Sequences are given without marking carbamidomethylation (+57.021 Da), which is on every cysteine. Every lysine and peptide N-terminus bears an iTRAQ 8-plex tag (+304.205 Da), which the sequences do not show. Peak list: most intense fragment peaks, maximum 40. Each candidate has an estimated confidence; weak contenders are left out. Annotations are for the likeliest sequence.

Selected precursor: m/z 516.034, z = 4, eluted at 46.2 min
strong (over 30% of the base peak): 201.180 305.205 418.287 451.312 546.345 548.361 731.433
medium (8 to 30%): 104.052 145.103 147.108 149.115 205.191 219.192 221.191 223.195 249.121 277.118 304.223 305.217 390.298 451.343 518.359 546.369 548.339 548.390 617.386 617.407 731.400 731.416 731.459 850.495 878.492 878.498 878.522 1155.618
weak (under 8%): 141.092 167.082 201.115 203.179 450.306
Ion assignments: y1 at 451.312, y2 at 548.361, b1 at 418.287, b2 at 546.345, b3 at 617.386, b4 at 731.433, b5 at 878.498, a1 at 390.298, a2 at 518.359, a5 at 850.495, Imm-M at 104.052
Assignment: LQANFFEMDIPK
ID confidence: 0.99
Modified residues: only the fixed ones
Monoisotopic mass: 2060.1226 Da
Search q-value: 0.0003
From protein: Protein argonaute-2 (AGO2, A0ABI7WFL5)
Protein positions: 41-52
Species: Felis catus

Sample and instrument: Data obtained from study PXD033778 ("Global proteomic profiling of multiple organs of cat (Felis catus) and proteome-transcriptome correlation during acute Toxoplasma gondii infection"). Origin (species): Felis catus. Protease used: trypsin. The mass spectrometer was TripleTOF 5600.